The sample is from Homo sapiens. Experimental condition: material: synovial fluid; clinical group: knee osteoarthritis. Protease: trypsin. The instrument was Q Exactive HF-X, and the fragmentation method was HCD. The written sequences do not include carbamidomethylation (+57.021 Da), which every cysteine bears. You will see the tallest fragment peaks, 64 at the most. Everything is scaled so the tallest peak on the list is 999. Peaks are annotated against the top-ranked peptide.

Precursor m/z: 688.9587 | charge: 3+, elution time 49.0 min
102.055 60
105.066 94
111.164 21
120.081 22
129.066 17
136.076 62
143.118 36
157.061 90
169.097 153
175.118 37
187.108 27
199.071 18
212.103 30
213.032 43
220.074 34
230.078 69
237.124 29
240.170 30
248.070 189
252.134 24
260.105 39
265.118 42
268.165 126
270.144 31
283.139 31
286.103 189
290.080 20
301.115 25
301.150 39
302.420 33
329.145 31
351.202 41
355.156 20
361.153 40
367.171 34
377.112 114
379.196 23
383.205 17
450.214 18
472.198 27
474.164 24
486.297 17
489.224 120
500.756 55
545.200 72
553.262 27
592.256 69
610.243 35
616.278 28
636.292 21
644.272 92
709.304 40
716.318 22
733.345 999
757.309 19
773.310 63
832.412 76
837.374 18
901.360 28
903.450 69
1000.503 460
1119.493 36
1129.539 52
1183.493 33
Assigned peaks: 175.118 y1, 450.214 y3, 610.243 y4, 773.310 y5, 901.360 y6, 1183.493 y9, 592.256 y9²⁺, 230.078 b3, 329.145 b4, 709.304 y5-CH4SO, 1119.493 y9-CH4SO, 301.150 a4, 136.076 imm Y
Best candidate: GGDVASMYTPNAQYCQM(+15.99)R, high
Modifications: oxidation on M17
Formula: C84H129N25O30S3
Theoretical neutral mass: 2063.8499 Da
Matched intensity: 12%
Taxon: Homo sapiens
Observed mass: 2063.854 Da